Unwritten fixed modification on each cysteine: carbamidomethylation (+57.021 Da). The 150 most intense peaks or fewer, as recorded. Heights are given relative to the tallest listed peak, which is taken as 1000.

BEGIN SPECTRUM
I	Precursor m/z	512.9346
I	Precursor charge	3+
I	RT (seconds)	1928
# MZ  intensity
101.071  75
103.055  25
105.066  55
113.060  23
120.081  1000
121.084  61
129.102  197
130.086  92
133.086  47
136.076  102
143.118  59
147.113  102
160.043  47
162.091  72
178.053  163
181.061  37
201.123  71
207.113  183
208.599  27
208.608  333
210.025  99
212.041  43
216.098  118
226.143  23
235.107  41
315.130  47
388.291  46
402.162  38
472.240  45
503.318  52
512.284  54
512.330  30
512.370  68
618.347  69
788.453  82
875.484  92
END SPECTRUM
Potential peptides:
1. FSQADLSGIDDKIK (prob. 99%)
Precursor mass error: -0.8 ppm
Matched intensity: 65%
Backbone bonds with an ion: 7 of 13
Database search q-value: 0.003
Annotated peaks:
  101.071 immonium Q
  120.081 immonium F
  121.084 immonium F iso1
  129.102 y1-H2O
  130.086 y1-NH3
  147.113 y1
  201.123 int(LS)
  207.113 a2
  216.098 int(SQ)
  235.107 b2
  315.130 int(QAD)
  388.291 y3
  402.162 int(SQAD)
  472.240 int(IDDK)
  503.318 y4
  618.347 y5
  788.453 y7
  875.484 y8

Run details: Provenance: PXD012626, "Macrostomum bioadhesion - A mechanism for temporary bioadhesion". Sample origin: Macrostomum lignano. The sample: strain: DV1; material: adhesive footprints. Proteins were cut into peptides with trypsin. Acquisition: HCD on Q Exactive.